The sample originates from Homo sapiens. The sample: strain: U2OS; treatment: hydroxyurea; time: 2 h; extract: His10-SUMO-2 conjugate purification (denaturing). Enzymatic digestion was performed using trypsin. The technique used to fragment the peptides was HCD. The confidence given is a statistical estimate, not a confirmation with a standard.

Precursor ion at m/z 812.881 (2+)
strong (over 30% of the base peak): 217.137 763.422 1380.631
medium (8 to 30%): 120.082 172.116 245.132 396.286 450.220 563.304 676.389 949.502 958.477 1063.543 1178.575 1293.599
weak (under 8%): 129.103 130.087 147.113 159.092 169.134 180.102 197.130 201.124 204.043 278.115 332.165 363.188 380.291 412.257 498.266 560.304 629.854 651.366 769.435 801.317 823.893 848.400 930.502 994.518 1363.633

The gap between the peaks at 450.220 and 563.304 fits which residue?
The difference is 113.084, which corresponds to leucine or isoleucine (L/I), residue mass 113.084.

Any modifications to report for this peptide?
None.

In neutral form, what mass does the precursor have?
1623.747 Da, found by subtracting 1.00728 from the m/z and multiplying the difference by 2.

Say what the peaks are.
147.113 is y1 +K, 363.188 is y3 +SE, 450.220 is y4 +S, 563.304 is y5 +L, 676.389 is y6 +L, 763.422 is y7 +S, 949.502 is y8 +W, 1063.543 is y9 +N, 1178.575 is y10 +D, 1293.599 is y11 +D, 1380.631 is y12 +S, 245.132 is b2 +MI, 332.165 is b3 +S, 129.103 is y1-H2O, 130.087 is y1-NH3, 217.137 is a2, 201.124 is internal-IS, 159.092 is W immonium

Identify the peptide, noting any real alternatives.
MISDDNWSLLSSEK
Match probability: 99%

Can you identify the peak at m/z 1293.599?
m/z 1293.599: y11, the last 11 residues (DDNWSLLSSEK), charge 1+.

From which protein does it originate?
CASP8-associated protein 2 (CASP8AP2, Q9UKL3), residues 1373 to 1386.

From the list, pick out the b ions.
b2 and b3.

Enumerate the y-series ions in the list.
y1, y3, y4, y5, y6, y7, y8, y9, y10, y11 and y12.